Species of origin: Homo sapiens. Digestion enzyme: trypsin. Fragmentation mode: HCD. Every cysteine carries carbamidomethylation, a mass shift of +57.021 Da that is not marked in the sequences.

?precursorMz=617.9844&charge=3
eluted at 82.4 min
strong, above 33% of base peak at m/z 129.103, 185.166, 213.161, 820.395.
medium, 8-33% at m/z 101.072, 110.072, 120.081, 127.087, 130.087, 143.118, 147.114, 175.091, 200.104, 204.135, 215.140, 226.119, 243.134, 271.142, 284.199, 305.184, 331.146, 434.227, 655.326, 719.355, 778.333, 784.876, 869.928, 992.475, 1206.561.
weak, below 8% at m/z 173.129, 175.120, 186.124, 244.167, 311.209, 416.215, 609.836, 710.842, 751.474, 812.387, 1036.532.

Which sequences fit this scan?
IVAMQFVRTEQDETGK (99%)

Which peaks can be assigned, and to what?
* 147.114 = y_1
* 204.135 = y_2
* 305.184 = y_3
* 434.227 = y_4
* 655.326 = y_11++
* 719.355 = y_12++
* 784.876 = y_13++
* 820.395 = y_14++
* 869.928 = y_15++
* 213.161 = b_2
* 284.199 = b_3
* 129.103 = y_1-H2O
* 130.087 = y_1-NH3
* 186.124 = y_2-H2O
* 416.215 = y_4-H2O
* 710.842 = y_12-NH3++
* 185.166 = a_2
* 331.146 = int AMQ
* 101.072 = imm. Q
* 120.081 = imm. F

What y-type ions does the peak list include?
y1, y2, y3, y4, y11, y12, y13, y14 and y15.

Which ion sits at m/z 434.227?
The signal at m/z 434.227 corresponds to y_4, namely the last 4 residues (ETGK), charge 1+.

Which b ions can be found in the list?
b2 and b3.

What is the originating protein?
Dihydropyrimidine dehydrogenase [NADP(+)] (DPYD, Q12882), residues 403 to 418.